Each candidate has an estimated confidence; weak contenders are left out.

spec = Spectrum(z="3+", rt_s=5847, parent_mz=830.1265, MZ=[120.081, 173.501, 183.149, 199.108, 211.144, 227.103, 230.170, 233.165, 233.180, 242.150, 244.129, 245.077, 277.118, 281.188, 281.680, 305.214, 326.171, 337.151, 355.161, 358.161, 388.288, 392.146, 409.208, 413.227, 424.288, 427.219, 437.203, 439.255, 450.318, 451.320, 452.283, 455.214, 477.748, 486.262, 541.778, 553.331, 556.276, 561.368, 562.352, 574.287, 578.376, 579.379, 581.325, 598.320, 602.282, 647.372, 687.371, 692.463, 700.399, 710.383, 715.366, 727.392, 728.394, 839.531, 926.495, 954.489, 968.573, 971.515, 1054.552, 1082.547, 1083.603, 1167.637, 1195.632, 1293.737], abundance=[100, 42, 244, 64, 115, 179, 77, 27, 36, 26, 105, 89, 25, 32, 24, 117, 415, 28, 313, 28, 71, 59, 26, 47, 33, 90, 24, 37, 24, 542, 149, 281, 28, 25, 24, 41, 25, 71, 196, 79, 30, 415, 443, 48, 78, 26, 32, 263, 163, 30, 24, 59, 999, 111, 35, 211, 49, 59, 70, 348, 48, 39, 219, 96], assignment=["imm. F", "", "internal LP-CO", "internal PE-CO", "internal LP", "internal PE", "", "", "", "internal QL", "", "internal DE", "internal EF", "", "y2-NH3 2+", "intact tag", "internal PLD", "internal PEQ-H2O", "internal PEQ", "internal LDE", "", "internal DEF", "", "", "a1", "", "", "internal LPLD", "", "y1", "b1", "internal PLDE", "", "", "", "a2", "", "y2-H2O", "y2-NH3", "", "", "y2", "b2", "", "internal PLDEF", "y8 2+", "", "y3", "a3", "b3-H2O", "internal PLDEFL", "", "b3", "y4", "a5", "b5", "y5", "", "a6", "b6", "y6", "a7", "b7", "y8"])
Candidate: [+304.2071]-FEFPEQLPLDEFLQK[+304.2071], probability 99%
Backbone bonds with an ion: 12 of 14; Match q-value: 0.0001; From protein: Ubiquitin carboxyl-terminal hydrolase 7 (Usp7, Q4VSI4); Species: Rattus norvegicus

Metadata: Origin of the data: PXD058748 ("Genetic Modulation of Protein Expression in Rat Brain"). Taxon: Rattus norvegicus. Sample conditions: material: whole brain. The proteins were cleaved with trypsin. Instrument and fragmentation method: Orbitrap Fusion, HCD.